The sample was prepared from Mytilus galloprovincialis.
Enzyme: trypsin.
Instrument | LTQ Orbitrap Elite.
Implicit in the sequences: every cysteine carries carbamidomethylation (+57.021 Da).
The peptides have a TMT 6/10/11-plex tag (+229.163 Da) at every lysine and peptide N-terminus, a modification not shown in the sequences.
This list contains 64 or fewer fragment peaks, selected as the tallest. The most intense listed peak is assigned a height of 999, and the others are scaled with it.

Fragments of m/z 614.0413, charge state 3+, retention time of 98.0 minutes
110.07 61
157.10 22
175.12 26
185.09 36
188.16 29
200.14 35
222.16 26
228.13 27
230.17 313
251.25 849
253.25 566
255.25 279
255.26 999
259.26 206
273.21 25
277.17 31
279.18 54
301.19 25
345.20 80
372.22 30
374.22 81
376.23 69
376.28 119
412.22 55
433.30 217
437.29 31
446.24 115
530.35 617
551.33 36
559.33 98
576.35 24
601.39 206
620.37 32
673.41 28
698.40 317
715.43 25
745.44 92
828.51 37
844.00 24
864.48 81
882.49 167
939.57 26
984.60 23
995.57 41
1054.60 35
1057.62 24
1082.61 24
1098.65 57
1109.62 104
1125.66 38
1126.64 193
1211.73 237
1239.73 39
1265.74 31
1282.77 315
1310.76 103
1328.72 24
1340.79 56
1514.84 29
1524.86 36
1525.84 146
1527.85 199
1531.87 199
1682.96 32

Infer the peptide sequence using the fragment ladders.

A neutral mass of 1839.102 Da follows from the precursor at m/z 614.0413 with charge 3+.

y series, read from the C-terminus, starting from water plus a proton (19.018):
y1 376.28: +357.26 = K(+229.16)
y2 433.30: +57.02 = G
y3 530.35: +97.05 = P
y4 601.39: +71.04 = A
y6 828.51: +227.12 = possibly A + R, or L/I + N, or Q + V
Delta (MH+ - last y): 1011.60 = an unresolved gap

b ions: N-terminus first, starting mass one proton (1.007):
b1 345.20: +344.19 = D with the terminal +229.16
b2 446.24: +101.04 = T
b3 559.33: +113.09 = L/I
b4 715.43: +156.10 = R
b(n) 1126.64: +411.21 = an unresolved gap
b(n) 1239.73: +113.09 = L/I
b(n) 1310.76: +71.03 = A
Step from the last b ion to MH+ less water: 511.34 = an unresolved gap

From b 715.43, y 828.51 and the neutral mass: 297.18 = an unresolved gap
From b 1126.64, y 828.51 and the neutral mass: 114.03 = N

Reading, N- to C-terminus: DTLR[297.18 Da]NLAPGK (unresolved stretches are given as masses). Mass does not tell L from I, so L stands for either.

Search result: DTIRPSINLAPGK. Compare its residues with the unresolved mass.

PSI accounts for the 297.18 gap (calc. 297.169).
Total: 1839.098 Da calculated, 1839.102 Da from the precursor.

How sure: 0.99
Peak identities:
tag ion: 230.17
b1: 345.20
y1: 376.28
PSIN internal: 412.22
y2: 433.30
b2: 446.24
y3: 530.35
b3: 559.33
y4: 601.39
b9++: 620.37
b4-NH3: 698.40
b4: 715.43
y6: 828.51
b6-NH3: 882.49
b7-NH3: 995.57
a8: 1098.65
b8-NH3: 1109.62
b8: 1126.64
a9: 1211.73
b9: 1239.73
a10: 1282.77
b10: 1310.76